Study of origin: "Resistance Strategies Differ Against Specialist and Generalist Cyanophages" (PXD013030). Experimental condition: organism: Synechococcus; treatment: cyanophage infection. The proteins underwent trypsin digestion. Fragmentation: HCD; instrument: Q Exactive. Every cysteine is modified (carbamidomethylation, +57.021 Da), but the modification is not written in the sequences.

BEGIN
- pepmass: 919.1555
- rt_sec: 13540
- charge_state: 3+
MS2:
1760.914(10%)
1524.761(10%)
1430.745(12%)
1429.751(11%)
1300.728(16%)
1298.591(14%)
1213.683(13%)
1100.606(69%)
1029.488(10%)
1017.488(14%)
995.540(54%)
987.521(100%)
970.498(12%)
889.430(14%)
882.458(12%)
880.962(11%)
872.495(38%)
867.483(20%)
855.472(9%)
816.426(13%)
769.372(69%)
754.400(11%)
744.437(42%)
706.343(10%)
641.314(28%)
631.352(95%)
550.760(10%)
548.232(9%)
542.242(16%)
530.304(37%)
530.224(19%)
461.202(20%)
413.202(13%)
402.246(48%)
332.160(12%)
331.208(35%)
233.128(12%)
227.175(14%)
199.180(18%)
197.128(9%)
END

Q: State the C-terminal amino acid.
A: Arginine, symbol R.

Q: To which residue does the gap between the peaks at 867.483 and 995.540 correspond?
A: They sit 128.057 apart, and that matches glutamine (Q) (residue mass 128.059).

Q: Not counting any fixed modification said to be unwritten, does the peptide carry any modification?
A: Negative.

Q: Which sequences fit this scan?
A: LLPVTDEVQPYAESLLDQLTQAGVR 0.99

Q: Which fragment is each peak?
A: 331.208 = y3 | 402.246 = y4 | 530.304 = y5 | 631.352 = y6 | 744.437 = y7 | 872.495 = y8 | 987.521 = y9 | 1100.606 = y10 | 1213.683 = y11 | 1300.728 = y12 | 1429.751 = y13 | 1760.914 = y16 | 880.962 = y16++ | 227.175 = b2 | 867.483 = b8 | 995.540 = b9 | 855.472 = y8-NH3 | 970.498 = y9-NH3 | 1524.761 = b14-H2O | 199.180 = a2 | 197.128 = internal PV | 332.160 = internal PYA | 413.202 = internal PVTD | 461.202 = internal PYAE | 542.242 = internal PVTDE | 548.232 = internal PYAES | 641.314 = internal PVTDEV | 1430.745 = y13 iso1

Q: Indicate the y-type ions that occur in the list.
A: y3, y4, y5, y6, y7, y8, y9, y10, y11, y12, y13 and y16.

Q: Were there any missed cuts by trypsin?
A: None.

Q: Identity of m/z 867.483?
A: The signal at m/z 867.483 corresponds to b8, namely the first 8 residues (LLPVTDEV), charge 1+.